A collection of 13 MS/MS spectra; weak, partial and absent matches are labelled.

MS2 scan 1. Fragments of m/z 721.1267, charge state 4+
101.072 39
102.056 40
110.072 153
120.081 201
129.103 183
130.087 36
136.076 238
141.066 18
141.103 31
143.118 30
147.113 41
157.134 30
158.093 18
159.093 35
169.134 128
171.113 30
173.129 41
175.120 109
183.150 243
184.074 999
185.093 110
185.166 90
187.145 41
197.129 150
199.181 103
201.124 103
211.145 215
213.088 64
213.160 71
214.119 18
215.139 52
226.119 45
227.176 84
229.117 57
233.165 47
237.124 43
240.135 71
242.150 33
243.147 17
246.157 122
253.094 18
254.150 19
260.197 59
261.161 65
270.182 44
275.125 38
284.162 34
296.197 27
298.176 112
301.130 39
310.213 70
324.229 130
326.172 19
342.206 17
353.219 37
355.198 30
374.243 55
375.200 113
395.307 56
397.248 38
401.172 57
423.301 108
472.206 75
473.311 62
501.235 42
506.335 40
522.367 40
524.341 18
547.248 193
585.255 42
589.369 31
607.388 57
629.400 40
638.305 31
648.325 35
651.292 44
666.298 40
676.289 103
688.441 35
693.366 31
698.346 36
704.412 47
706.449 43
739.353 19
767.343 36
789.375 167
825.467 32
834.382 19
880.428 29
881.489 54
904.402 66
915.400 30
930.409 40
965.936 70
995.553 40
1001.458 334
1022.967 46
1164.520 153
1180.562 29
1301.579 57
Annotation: 102.056 -> immonium E; 110.072 -> immonium H; 136.076 -> immonium Y; 158.093 -> y1-NH3; 169.134 -> a2; 175.120 -> y1; 197.129 -> b2; 246.157 -> y2; 310.213 -> b3; 324.229 -> PII internal; 326.172 -> PDL internal; 375.200 -> y3; 423.301 -> b4; 501.235 -> y9++; 522.367 -> b5; 547.248 -> y5; 651.292 -> y11++; 676.289 -> y6; 706.449 -> b7-H2O; 789.375 -> y7; 904.402 -> y8; 965.936 -> y16++; 1001.458 -> y9; 1164.520 -> y10; 1301.579 -> y11
Sequence: VPIIVTTLLTYLDHHYPDLEGDEAR as its M+1 isotope
Est. probability: 99%
Not ruled out: -
Calculated monoisotopic mass: 2879.4705 Da
Bonds covered: 15 of 24
Observed mass: 2880.478 Da (M+1 peak)

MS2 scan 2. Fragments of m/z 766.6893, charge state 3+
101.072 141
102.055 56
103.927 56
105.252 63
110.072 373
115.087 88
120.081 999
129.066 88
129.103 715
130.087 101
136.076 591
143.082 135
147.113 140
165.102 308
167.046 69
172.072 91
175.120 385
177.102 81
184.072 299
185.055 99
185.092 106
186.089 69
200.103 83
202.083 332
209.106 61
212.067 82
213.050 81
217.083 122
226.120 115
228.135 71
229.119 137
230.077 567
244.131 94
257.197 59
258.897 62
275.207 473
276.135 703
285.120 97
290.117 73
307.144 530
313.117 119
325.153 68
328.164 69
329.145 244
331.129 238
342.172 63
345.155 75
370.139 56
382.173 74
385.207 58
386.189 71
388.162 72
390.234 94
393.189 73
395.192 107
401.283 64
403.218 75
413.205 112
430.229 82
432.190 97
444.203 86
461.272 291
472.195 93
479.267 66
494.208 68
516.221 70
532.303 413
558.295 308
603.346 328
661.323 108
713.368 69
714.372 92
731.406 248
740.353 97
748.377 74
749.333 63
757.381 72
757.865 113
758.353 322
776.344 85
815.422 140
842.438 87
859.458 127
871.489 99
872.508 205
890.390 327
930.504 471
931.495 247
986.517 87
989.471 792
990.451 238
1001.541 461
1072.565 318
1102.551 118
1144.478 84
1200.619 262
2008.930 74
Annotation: 101.072 -> immonium Q; 120.081 -> immonium F; 129.103 -> y1-H2O; 130.087 -> y1-NH3; 136.076 -> immonium Y; 147.113 -> y1; 172.072 -> GGG internal; 200.103 -> GAA internal; 202.083 -> a2; 212.067 -> b2-H2O; 213.050 -> b2-NH3; 230.077 -> b2; 257.197 -> y2-H2O; 275.207 -> y2; 313.117 -> b3-H2O; 328.164 -> AQQ internal; 329.145 -> AAAD internal; 331.129 -> b3; 390.234 -> y3; 430.229 -> y8++; 461.272 -> y4; 532.303 -> y5; 603.346 -> y6; 714.372 -> y7-NH3; 731.406 -> y7; 842.438 -> y8-NH3; 859.458 -> y8; 930.504 -> y9; 1001.541 -> y10; 1072.565 -> y11; 1200.619 -> y13
Sequence: NDTNGGGFGGGYGAAAAQQAAADKK as its M+1 isotope
Est. probability: 70%
Not ruled out: NDTN[Deamidated]GGGFGGGYGAAAAQQAAADKK (25%)
The extra dalton could be deamidation or an isotope peak.
Observed mass: 2297.046 Da (M+1 peak)

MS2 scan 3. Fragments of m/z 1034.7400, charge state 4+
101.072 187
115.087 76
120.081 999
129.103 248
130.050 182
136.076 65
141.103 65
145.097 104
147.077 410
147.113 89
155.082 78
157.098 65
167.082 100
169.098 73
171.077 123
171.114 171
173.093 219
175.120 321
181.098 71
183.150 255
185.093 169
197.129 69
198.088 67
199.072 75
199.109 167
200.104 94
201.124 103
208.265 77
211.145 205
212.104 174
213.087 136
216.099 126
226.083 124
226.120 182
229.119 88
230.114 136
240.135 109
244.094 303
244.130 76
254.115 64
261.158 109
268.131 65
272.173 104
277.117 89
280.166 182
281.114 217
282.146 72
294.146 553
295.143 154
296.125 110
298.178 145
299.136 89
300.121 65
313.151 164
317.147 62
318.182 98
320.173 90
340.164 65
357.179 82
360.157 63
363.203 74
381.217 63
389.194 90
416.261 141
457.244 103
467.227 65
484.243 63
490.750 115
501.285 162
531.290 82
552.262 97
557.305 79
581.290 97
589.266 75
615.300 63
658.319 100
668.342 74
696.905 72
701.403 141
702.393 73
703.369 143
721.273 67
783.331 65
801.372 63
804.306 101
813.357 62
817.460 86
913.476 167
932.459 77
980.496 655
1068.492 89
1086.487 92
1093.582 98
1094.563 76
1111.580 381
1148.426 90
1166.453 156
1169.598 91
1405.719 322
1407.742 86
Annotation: 101.072 -> immonium Q; 136.076 -> immonium Y; 175.120 -> y1; 280.166 -> SPL-H2O internal; 295.143 -> QSP-H2O internal; 298.178 -> SPL internal; 299.136 -> STQ-H2O internal; 313.151 -> QSP internal; 317.147 -> STQ internal; 320.173 -> b2; 357.179 -> DLQ internal; 389.194 -> b3-H3PO4; 416.261 -> y3; 467.227 -> THDL internal; 490.750 -> y8++; 531.290 -> y4; 552.262 -> b4-H3PO4; 668.342 -> y5; 703.369 -> y12++; 721.273 -> b5; 783.331 -> b14-NH3++; 804.306 -> b6-H2O; 980.496 -> y8; 1086.487 -> b10-H3PO4; 1093.582 -> y9; 1166.453 -> b10-H2O; 1405.719 -> y12
Sequence: RYS[Phospho]YATTSSSPLSTQSPTTTTSTELPNTLPNTHDLQR as its M+2 isotope
Est. probability: 85%
Not ruled out: -
Calculated monoisotopic mass: 4132.9226 Da
Bonds covered: 9 of 36
Observed mass: 4134.931 Da (M+2 peak)

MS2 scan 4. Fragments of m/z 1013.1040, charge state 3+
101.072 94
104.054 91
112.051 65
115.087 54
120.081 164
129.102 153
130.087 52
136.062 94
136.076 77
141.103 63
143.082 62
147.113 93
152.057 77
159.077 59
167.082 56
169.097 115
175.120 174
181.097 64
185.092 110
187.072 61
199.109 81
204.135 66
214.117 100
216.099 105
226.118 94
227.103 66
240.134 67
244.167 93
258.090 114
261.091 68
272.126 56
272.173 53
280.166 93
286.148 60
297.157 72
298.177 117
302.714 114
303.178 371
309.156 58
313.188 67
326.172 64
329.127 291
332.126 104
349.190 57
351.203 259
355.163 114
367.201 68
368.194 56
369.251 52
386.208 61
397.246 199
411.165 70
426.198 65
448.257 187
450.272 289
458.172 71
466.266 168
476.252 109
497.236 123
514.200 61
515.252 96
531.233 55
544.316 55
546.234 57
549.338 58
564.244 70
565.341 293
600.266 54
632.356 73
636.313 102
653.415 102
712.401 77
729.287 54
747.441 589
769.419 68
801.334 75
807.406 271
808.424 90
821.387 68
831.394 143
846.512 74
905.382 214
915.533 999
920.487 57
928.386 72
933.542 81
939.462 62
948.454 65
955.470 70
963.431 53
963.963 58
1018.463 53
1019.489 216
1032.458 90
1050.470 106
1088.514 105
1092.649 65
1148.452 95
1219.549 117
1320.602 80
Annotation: 101.072 -> immonium Q; 120.081 -> immonium F; 129.102 -> y1-H2O; 130.087 -> y1-NH3; 136.076 -> immonium Y; 147.113 -> y1; 244.167 -> y2; 258.090 -> b2; 313.188 -> y3-H3PO4; 329.127 -> b3; 411.165 -> y3; 476.252 -> y4-H3PO4; 729.287 -> b7; 807.406 -> y7-H3PO4; 905.382 -> y7; 920.487 -> y8-H3PO4; 928.386 -> b9; 1018.463 -> y8
Sequence: C[Carbamidomethyl]PAPTSDAQSSQADNATTSQLPSFYS[Phospho]PK as its M+1 isotope
Est. probability: 90%
Not ruled out: -
Calculated monoisotopic mass: 3035.2856 Da
Bonds covered: 9 of 27
Observed mass: 3036.290 Da (M+1 peak)

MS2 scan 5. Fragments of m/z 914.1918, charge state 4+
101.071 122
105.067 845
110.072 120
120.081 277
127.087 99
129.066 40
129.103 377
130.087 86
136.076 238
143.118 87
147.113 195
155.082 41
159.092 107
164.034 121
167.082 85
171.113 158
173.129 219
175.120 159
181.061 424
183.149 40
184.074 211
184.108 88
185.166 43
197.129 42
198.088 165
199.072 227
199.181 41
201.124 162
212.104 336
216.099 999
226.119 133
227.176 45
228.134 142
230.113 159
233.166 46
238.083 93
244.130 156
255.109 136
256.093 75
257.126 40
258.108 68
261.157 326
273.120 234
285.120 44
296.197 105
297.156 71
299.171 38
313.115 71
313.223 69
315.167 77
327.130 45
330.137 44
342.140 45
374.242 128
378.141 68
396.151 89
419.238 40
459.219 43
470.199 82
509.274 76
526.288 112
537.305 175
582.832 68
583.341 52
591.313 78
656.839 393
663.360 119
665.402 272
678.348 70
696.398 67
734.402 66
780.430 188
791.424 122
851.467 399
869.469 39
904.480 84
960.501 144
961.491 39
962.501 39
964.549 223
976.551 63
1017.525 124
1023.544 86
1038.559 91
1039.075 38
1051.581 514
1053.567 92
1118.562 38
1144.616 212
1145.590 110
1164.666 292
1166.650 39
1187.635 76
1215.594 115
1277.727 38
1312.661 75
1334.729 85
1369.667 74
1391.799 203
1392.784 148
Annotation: 101.071 -> immonium Q; 110.072 -> immonium H; 129.103 -> y1-H2O; 130.087 -> y1-NH3; 136.076 -> immonium Y; 143.118 -> GL-CO internal; 147.113 -> y1; 171.113 -> GL internal; 173.129 -> LS-CO internal; 198.088 -> b2-H2O; 199.072 -> b2-NH3; 199.181 -> LL-CO internal; 201.124 -> LS internal; 212.104 -> QT-H2O internal; 216.099 -> b2; 227.176 -> LL internal; 228.134 -> LN internal; 230.113 -> QT internal; 244.130 -> y2-NH3; 255.109 -> b3-H2O; 256.093 -> b3-NH3; 257.126 -> QQ internal; 258.108 -> QE internal; 261.157 -> y2; 273.120 -> b3; 313.115 -> b4-NH3; 315.167 -> ADK internal; 330.137 -> b4; 374.242 -> y3; 459.219 -> TQTQ internal; 470.199 -> b6-H2O; 526.288 -> y9++; 537.305 -> y4; 582.832 -> y10++; 665.402 -> y5; 696.398 -> y13++; 780.430 -> y6; 851.467 -> y7; 964.549 -> y8; 1051.581 -> y9; 1164.666 -> y10; 1391.799 -> y13
Sequence: SQGGTGSQQTSSHTQTQESSSGLGGLLSIADKYLNK as its M+1 isotope
Est. probability: 25%
Not ruled out: SQGGTGSQQ[Deamidated]TSSHTQTQESSSGLGGLLSIADKYLNK (15%); SQGGTGSQ[Deamidated]QTSSHTQTQESSSGLGGLLSIADKYLNK (15%); SQGGTGSQQTSSHTQ[Deamidated]TQESSSGLGGLLSIADKYLNK (15%)
The extra dalton could be deamidation or an isotope peak.
Observed mass: 3652.738 Da (M+1 peak)

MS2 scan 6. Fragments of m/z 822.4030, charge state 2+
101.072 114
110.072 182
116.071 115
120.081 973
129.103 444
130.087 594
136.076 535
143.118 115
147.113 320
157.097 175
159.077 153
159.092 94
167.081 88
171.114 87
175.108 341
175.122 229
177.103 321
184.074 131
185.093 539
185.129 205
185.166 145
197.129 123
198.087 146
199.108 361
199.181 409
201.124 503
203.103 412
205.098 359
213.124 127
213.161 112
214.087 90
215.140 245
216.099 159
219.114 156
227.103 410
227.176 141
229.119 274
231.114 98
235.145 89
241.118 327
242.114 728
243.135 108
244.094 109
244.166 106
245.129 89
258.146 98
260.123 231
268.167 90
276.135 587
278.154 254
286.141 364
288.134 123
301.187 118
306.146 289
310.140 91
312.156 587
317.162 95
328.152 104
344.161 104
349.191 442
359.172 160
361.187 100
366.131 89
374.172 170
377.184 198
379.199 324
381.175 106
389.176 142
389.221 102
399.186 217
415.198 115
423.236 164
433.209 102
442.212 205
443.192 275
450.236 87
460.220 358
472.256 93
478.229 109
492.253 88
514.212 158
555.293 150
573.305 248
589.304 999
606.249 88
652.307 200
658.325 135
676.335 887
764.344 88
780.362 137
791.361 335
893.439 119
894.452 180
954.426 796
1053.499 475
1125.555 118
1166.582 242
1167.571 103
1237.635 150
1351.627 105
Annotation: 120.081 -> immonium F; 129.103 -> y1-H2O; 130.087 -> y1-NH3; 136.076 -> immonium Y; 147.113 -> y1; 159.077 -> TG internal; 175.108 -> a2; 177.103 -> GF-CO internal; 185.093 -> b2-H2O; 185.129 -> AL internal; 185.166 -> LV-CO internal; 203.103 -> b2; 205.098 -> GF internal; 213.124 -> PE[Methyl]-CO internal; 213.161 -> LV internal; 219.114 -> FA internal; 241.118 -> PE[Methyl] internal; 242.114 -> b3-H2O; 260.123 -> b3; 276.135 -> GFA internal; 278.154 -> y2; 288.134 -> TGF-H2O internal; 306.146 -> TGF internal; 310.140 -> SPE[Methyl]-H2O internal; 312.156 -> PE[Methyl]A internal; 328.152 -> SPE[Methyl] internal; 349.191 -> y3; 366.131 -> YDS internal; 377.184 -> TGFA internal; 389.221 -> GFAL internal; 399.186 -> SPE[Methyl]A internal; 450.236 -> a5; 460.220 -> b5-H2O; 478.229 -> b5; 492.253 -> y4; 573.305 -> b6-H2O; 589.304 -> y5; 658.325 -> y6-H2O; 676.335 -> y6; 791.361 -> y7; 954.426 -> y8; 1053.499 -> y9; 1166.582 -> y10
Sequence: TTGFALVYDSPE[Methyl]AMK
Est. probability: 90%
Not ruled out: -
Calculated monoisotopic mass: 1642.7913 Da
Bonds covered: 12 of 14
Observed mass: 1642.791 Da

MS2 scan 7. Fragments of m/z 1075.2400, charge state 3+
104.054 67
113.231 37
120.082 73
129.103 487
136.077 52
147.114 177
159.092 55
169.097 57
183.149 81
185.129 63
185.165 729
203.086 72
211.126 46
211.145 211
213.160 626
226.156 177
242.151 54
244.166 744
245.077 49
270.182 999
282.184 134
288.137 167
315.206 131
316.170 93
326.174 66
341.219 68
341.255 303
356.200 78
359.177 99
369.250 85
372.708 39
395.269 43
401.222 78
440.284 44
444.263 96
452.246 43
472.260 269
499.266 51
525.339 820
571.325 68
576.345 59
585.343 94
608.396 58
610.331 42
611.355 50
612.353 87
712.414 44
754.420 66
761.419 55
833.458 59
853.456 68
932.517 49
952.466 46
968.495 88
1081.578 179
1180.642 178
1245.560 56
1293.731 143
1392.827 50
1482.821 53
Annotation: 104.054 -> immonium M; 129.103 -> y1-H2O; 147.114 -> y1; 159.092 -> immonium W; 169.097 -> AP internal; 183.149 -> PL-CO internal; 185.129 -> AL internal; 185.165 -> a2; 203.086 -> MA internal; 211.145 -> PL internal; 213.160 -> b2; 226.156 -> y2-H2O; 244.166 -> y2; 245.077 -> DE internal; 270.182 -> b3; 282.184 -> PLA internal; 288.137 -> GVM internal; 315.206 -> y3; 316.170 -> MAL internal; 326.174 -> DPL internal; 341.255 -> a4; 359.177 -> GVMA internal; 369.250 -> b4; 401.222 -> LGVM internal; 525.339 -> y5; 571.325 -> b6; 754.420 -> y7; 968.495 -> y9; 1081.578 -> y10; 1180.642 -> y11; 1293.731 -> y12; 1392.827 -> y13
Sequence: VLGVMALLDEEETDWKVIVIDVNDPLAPK as its M+2 isotope
Est. probability: 99%
Not ruled out: -
Calculated monoisotopic mass: 3220.6941 Da
Bonds covered: 14 of 28
Observed mass: 3222.698 Da (M+2 peak)

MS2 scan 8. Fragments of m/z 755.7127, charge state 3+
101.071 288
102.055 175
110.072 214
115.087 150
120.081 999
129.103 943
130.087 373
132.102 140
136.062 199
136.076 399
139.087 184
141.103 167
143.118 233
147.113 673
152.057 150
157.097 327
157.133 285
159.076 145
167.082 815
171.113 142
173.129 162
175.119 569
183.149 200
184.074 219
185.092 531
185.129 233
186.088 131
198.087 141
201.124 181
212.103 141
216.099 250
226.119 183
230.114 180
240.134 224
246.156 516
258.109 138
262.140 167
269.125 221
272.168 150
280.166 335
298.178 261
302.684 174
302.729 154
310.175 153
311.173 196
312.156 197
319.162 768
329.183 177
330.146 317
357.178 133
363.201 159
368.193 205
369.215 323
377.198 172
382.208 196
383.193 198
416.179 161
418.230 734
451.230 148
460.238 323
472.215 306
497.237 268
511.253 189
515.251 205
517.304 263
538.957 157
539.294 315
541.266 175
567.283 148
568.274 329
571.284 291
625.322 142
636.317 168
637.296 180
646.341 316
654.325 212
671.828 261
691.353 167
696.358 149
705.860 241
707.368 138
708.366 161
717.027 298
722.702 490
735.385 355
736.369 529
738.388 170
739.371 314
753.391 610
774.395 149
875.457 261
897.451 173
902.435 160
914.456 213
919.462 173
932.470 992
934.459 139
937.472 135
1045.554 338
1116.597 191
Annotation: 101.071 -> a1; 102.055 -> immonium E; 129.103 -> y1-H2O; 130.087 -> y1-NH3; 147.113 -> y1; 198.087 -> b2-H2O; 216.099 -> b2; 262.140 -> y2; 280.166 -> PSL-H2O internal; 298.178 -> PSL internal; 311.173 -> b3-H2O; 312.156 -> b3-NH3; 319.162 -> y3; 329.183 -> b3; 357.178 -> QEV internal; 369.215 -> PSLA internal; 382.208 -> b4-H2O; 383.193 -> b4-NH3; 416.179 -> GTQE internal; 418.230 -> y4; 497.237 -> b5-NH3; 517.304 -> y5; 568.274 -> b6-NH3; 646.341 -> y6; 654.325 -> b7-H3PO4; 753.391 -> b8-H3PO4; 774.395 -> y7; 914.456 -> y9-H2O; 932.470 -> y9; 937.472 -> b10-H3PO4; 1045.554 -> y10; 1116.597 -> y11
Sequence: QSLANAS[Phospho]VPSLALGTQEVVGDK as its M+1 isotope
Est. probability: 95%
Not ruled out: QSLANASVPS[Phospho]LALGTQEVVGDK as its M+1 isotope (5%)
The site of the modification is ambiguous.
Calculated monoisotopic mass: 2263.1097 Da
Bonds covered: 12 of 21
Observed mass: 2264.116 Da (M+1 peak)

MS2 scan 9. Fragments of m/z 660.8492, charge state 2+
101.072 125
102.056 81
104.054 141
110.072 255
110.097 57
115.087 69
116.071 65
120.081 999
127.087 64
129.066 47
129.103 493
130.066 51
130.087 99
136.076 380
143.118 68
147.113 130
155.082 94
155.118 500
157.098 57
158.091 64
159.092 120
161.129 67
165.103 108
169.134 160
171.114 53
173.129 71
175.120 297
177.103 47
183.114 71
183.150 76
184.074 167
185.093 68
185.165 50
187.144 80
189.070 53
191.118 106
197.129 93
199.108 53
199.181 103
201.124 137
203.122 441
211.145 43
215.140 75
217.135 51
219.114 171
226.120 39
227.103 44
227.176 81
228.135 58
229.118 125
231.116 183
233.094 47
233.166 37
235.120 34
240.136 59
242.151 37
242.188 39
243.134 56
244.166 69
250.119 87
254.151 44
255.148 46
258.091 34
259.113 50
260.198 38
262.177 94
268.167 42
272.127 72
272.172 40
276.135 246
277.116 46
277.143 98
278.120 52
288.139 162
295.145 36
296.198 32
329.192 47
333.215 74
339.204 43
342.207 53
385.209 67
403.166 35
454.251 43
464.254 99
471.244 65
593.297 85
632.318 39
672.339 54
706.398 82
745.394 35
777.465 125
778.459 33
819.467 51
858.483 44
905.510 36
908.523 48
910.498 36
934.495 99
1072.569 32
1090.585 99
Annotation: -
Sequence: no reliable match
Observed mass: 1319.684 Da

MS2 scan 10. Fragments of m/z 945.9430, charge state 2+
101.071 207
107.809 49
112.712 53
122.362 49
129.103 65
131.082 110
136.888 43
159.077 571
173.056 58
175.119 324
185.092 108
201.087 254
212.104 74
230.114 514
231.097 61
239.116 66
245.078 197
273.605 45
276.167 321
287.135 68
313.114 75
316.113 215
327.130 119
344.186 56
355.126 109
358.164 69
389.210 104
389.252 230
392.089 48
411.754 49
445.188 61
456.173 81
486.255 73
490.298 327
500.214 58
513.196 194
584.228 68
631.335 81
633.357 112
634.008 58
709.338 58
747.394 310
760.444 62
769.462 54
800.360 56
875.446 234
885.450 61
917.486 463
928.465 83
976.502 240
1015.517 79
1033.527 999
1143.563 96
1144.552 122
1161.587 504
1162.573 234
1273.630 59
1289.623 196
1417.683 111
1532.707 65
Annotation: 101.071 -> immonium Q; 131.082 -> a2; 159.077 -> b2; 173.056 -> DG internal; 175.119 -> y1; 201.087 -> AE internal; 212.104 -> b3-H2O; 230.114 -> b3; 245.078 -> ED internal; 276.167 -> y2; 287.135 -> QGT internal; 316.113 -> AED internal; 389.252 -> y3; 456.173 -> b5-H2O; 490.298 -> y4; 513.196 -> b6-H2O; 584.228 -> b7-H2O; 633.357 -> y5; 747.394 -> y6; 875.446 -> y7; 976.502 -> y8; 1015.517 -> y9-H2O; 1033.527 -> y9; 1143.563 -> y10-H2O; 1144.552 -> y10-NH3; 1161.587 -> y10; 1289.623 -> y11; 1417.683 -> y13; 1532.707 -> y14
Sequence: SAAEDGAQQGTQNE[Methyl]TLTR
Est. probability: 90%
Not ruled out: -
Calculated monoisotopic mass: 1889.8715 Da
Bonds covered: 15 of 17
Observed mass: 1889.871 Da

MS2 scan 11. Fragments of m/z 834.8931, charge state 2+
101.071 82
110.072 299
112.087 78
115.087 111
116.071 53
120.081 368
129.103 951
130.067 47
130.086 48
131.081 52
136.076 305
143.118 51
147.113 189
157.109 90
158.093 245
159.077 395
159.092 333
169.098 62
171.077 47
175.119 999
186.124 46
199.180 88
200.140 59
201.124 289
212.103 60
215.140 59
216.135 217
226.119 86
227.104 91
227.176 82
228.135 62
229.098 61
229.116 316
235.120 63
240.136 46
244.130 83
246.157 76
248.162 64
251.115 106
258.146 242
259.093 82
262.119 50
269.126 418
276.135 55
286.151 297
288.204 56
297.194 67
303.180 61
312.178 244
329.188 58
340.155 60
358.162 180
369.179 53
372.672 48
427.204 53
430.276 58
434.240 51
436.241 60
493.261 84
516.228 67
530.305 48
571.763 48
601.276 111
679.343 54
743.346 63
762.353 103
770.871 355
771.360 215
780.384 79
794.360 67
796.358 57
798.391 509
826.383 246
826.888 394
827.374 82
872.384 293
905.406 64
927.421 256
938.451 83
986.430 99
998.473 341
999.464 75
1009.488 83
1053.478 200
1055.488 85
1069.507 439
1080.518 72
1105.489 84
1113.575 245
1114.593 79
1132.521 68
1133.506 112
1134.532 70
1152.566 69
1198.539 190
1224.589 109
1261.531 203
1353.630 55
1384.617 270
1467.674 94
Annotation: 129.103 -> y1-H2O; 130.086 -> y1-NH3; 131.081 -> a2; 147.113 -> y1; 159.077 -> b2; 159.092 -> immonium W; 240.136 -> b3-H2O; 248.162 -> y2; 258.146 -> b3; 369.179 -> b4-H2O; 436.241 -> y4; 493.261 -> y5; 516.228 -> b5; 679.343 -> y6; 780.384 -> y7; 938.451 -> y9; 1053.478 -> y10; 1134.532 -> y11-H2O; 1152.566 -> y11
Sequence: SAVEEVDASTWGSTTK as its M+1 isotope
Est. probability: 90%
Not ruled out: -
Calculated monoisotopic mass: 1666.7686 Da
Bonds covered: 11 of 15
Observed mass: 1667.772 Da (M+1 peak)

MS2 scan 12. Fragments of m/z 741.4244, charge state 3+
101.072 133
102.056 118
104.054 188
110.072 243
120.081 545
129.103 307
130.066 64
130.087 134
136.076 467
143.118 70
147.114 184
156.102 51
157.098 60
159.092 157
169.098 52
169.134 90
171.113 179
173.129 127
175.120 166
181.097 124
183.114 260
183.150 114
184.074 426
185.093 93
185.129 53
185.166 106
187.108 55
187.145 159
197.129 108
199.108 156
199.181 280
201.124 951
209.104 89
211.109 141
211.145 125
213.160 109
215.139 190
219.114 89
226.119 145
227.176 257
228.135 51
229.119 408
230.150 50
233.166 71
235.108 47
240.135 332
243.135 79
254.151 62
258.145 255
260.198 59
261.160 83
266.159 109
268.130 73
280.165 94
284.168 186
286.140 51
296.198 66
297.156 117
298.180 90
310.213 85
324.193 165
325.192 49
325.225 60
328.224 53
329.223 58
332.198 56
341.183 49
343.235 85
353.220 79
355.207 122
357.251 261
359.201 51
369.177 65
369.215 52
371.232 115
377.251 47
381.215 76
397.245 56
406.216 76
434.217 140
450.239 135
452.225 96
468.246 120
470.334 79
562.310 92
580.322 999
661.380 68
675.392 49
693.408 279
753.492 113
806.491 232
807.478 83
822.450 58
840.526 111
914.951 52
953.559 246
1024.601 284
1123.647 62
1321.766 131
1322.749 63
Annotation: 101.072 -> immonium Q; 102.056 -> a1; 110.072 -> immonium H; 120.081 -> immonium F; 129.103 -> y1-H2O; 130.087 -> y1-NH3; 147.114 -> y1; 201.124 -> a2; 211.109 -> b2-H2O; 229.119 -> b2; 240.135 -> LGS-H2O internal; 258.145 -> LGS internal; 268.130 -> TSP-H2O internal; 284.168 -> y2; 286.140 -> TSP internal; 297.156 -> PQA internal; 310.213 -> LIT-H2O internal; 324.193 -> b3-H2O; 328.224 -> LIT internal; 332.198 -> AFL internal; 355.207 -> y3; 369.215 -> PTVA internal; 371.232 -> LGSL internal; 381.215 -> b4-H2O; 434.217 -> PQAH internal; 468.246 -> b5-H2O; 580.322 -> y5; 661.380 -> y12++; 693.408 -> y6; 806.491 -> y7; 953.559 -> y8; 1024.601 -> y9; 1123.647 -> y10; 1321.766 -> y12
Sequence: EVLGSLITSPTVAFLLPQAHK as its M+1 isotope
Est. probability: 99%
Not ruled out: -
Calculated monoisotopic mass: 2220.2518 Da
Bonds covered: 11 of 20
Observed mass: 2221.251 Da (M+1 peak)

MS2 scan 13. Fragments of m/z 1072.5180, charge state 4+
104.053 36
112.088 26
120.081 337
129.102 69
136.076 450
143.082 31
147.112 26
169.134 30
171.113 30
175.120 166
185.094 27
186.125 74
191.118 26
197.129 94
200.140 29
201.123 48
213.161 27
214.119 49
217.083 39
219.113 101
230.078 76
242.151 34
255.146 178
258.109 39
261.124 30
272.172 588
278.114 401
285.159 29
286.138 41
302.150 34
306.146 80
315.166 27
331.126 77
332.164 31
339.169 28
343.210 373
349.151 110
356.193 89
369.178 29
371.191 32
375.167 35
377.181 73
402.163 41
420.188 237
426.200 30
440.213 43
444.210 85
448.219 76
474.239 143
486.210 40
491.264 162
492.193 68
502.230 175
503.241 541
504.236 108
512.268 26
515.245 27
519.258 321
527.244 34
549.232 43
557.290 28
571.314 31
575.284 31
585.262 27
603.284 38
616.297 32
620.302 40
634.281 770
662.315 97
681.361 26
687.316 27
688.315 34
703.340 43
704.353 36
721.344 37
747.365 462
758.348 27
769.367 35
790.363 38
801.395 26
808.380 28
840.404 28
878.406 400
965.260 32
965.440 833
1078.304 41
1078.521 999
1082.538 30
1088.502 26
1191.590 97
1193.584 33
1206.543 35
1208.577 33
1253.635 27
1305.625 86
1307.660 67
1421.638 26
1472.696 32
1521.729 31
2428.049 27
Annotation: 104.053 -> immonium M; 112.088 -> immonium R-NH3; 120.081 -> immonium F; 136.076 -> immonium Y; 143.082 -> b2; 169.134 -> PV-CO internal; 175.120 -> y1; 186.125 -> NV-CO internal; 191.118 -> FA-CO internal; 197.129 -> PV internal; 201.123 -> VT internal; 213.161 -> VI internal; 214.119 -> NV internal; 217.083 -> TD internal; 219.113 -> FA internal; 230.078 -> DN internal; 242.151 -> IQ internal; 255.146 -> y2-NH3; 258.109 -> QE internal; 272.172 -> y2; 278.114 -> YN internal; 306.146 -> b3; 315.166 -> NVT internal; 331.126 -> TDN internal; 332.164 -> LSM internal; 343.210 -> y3; 349.151 -> AYN internal; 371.191 -> IQE internal; 377.181 -> YNV internal; 402.163 -> ATDN internal; 420.188 -> b4; 444.210 -> AEKD internal; 448.219 -> AYNV internal; 486.210 -> y4-NH3; 491.264 -> a5; 502.230 -> b5-NH3; 503.241 -> y4; 519.258 -> b5; 603.284 -> b6-NH3; 620.302 -> b6; 634.281 -> y5; 703.340 -> b7-H2O; 721.344 -> b7; 747.365 -> y6; 790.363 -> b8-H2O; 808.380 -> b8; 878.406 -> y7; 965.440 -> y8; 1078.521 -> y9; 1208.577 -> b23-H2O++; 1521.729 -> y13
Sequence: AAYNVTTSSDPVIQELAEKDEATIFATDNILSMLMC[Carbamidomethyl]APR as its M+1 isotope
Est. probability: 60%
Not ruled out: AAYNVTTSSDPVIQELAEKDEATIFATDN[Deamidated]ILSMLMC[Carbamidomethyl]APR (20%); AAYNVTTSSDPVIQ[Deamidated]ELAEKDEATIFATDNILSMLMC[Carbamidomethyl]APR (15%)
The extra dalton could be deamidation or an isotope peak.
Observed mass: 4286.043 Da (M+1 peak)

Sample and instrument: The sample is from Neurospora crassa. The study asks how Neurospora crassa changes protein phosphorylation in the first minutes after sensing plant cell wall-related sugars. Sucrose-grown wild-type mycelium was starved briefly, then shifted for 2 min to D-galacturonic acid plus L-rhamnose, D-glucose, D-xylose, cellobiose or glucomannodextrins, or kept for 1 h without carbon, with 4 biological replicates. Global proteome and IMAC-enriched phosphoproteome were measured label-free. Digestion of the proteins employed trypsin. Run on Q Exactive.